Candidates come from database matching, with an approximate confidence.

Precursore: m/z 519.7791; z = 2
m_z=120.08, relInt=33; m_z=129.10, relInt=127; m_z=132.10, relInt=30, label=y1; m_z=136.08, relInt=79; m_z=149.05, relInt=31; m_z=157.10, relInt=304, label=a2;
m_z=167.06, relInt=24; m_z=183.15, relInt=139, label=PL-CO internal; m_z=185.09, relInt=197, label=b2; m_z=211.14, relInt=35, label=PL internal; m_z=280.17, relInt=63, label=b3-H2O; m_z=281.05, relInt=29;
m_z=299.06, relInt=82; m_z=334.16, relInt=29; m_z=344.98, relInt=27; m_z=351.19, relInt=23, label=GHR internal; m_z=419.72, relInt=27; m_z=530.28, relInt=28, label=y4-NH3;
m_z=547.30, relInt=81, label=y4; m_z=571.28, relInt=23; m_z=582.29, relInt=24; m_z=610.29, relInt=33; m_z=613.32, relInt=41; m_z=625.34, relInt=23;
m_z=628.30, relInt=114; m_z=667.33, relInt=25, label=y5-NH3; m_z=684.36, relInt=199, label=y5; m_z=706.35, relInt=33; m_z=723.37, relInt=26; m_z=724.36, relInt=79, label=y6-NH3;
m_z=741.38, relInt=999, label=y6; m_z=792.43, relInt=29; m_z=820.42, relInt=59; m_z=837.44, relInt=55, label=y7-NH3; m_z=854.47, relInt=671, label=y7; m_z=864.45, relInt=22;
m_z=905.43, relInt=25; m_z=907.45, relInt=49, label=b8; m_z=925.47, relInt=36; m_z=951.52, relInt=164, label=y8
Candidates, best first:
#1 SPLGHRMQL	0.99
Elemental formula: C44H75N15O12S
Mass error: -0.4 ppm
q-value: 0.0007
Measured neutral mass: 1037.544 Da
Residues whose order the peaks leave open: R6-Q8

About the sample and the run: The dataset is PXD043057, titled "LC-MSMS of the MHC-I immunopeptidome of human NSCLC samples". The sample analysed here came from Homo sapiens. Experimental condition: material: lung tumor tissue; clinical group: non-small cell lung carcinoma; extract: MHC class I immunoprecipitation (W6/32), eluted peptides. No digest: the peptides were measured without adding a protease. Spectra from orbitrap.